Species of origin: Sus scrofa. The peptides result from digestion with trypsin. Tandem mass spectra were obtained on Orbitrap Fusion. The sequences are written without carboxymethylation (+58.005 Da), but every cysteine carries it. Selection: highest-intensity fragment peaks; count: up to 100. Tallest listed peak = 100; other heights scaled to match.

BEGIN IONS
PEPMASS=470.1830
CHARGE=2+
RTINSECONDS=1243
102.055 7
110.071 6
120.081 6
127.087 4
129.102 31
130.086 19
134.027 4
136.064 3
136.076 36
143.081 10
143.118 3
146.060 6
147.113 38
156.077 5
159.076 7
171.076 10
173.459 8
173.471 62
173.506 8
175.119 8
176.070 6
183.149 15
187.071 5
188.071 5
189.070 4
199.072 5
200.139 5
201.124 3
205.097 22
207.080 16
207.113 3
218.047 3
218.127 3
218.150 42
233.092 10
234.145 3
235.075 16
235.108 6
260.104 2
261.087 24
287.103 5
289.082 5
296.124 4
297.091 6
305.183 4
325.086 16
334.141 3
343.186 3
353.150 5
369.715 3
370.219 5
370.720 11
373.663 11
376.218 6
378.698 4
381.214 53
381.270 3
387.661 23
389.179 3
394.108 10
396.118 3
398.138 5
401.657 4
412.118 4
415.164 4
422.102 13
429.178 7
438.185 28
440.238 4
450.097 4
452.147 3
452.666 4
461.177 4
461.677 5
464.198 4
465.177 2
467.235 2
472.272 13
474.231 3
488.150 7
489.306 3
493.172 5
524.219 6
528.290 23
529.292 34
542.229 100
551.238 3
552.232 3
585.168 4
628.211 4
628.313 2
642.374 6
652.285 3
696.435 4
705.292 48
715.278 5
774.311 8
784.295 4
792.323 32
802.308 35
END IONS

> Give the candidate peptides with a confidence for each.
M[+15.9949]SYCYAK
Certainty: 99%

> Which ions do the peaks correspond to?
mz,ion
129.102,y1-18
130.086,y1-17
136.076,Imm-Y
147.113,y1
171.076,b2-64
200.139,y2-18
201.124,y2-17
207.080,a2
207.113,YA-28 internal
218.150,y2
235.075,b2
235.108,YA internal
297.091,YC-28 internal
325.086,YC internal
334.141,b3-64
353.150,y5(2+)
381.214,y3
387.661,y6-18(2+)
394.108,SYC-18 internal
398.138,b3
412.118,SYC internal
438.185,p-64(2+)
461.177,p-18(2+)
488.150,YCY internal
524.219,y4-18
542.229,y4
705.292,y5
774.311,y6-18
792.323,y6

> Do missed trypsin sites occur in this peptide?
None present.

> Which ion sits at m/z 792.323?
The ion at m/z 792.323 is y6, corresponding to the last 6 residues (SYCYAK), charge 1+.

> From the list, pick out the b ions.
b2 and b3.

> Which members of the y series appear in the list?
y1, y2, y3, y4, y5 and y6.